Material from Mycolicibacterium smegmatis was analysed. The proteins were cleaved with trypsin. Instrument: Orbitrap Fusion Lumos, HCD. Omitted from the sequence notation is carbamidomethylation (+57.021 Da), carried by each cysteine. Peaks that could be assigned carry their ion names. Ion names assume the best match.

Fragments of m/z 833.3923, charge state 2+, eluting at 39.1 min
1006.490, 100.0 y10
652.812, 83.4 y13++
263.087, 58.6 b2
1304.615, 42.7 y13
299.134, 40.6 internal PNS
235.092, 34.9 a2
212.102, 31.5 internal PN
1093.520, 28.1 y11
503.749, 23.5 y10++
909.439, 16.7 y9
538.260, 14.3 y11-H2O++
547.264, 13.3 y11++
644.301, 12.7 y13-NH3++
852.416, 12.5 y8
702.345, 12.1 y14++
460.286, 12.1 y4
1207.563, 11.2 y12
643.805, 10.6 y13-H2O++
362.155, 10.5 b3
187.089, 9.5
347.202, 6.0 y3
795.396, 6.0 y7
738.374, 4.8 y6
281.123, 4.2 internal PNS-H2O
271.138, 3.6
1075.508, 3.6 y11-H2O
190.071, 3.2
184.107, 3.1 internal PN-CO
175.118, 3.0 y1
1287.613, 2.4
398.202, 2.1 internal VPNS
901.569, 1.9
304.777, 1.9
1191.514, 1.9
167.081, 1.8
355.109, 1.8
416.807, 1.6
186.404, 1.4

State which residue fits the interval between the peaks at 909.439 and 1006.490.
The difference is 97.051, which corresponds to proline (P), residue mass 97.053.

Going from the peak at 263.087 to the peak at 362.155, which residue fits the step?
It works out to 99.068, which fits valine (V) (residue mass 99.068).

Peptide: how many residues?
16 residues in total.

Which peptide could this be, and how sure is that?
MMVPNSPGGGYDLTAR [0.99]